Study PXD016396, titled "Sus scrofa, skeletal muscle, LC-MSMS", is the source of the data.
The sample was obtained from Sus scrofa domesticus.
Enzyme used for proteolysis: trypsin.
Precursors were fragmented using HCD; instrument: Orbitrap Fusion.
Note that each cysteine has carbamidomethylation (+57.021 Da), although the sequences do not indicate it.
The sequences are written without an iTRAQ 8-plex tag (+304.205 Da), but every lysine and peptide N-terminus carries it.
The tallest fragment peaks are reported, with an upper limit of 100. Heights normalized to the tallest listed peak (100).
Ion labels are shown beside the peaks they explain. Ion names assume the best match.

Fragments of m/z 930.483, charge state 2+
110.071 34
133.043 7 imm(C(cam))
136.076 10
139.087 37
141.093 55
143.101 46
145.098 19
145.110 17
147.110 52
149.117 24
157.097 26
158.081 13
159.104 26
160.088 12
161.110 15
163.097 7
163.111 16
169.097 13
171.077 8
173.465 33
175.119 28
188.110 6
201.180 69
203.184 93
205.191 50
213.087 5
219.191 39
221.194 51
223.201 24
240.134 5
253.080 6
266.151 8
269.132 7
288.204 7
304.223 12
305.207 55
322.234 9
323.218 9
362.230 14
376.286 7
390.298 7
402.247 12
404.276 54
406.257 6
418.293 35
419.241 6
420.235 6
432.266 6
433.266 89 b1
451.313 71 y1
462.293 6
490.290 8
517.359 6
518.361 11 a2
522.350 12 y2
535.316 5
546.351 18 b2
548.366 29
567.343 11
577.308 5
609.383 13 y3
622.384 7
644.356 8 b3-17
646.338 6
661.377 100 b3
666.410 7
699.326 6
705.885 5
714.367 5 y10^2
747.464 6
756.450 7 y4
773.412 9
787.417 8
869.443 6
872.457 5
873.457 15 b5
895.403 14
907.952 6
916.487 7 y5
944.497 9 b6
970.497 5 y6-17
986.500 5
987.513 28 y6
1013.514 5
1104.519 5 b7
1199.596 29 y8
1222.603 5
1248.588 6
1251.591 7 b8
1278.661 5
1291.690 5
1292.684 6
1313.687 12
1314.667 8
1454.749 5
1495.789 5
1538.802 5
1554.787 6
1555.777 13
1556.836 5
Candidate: QIDPDACFSAK
P(correct): 0.99
Calculated mass: 1858.9709 Da; Intensity explained: 25%; Cleavages seen: 9 of 10; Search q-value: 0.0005; Specificity: one end was not made by the enzyme; Order taken from the database: P4-D5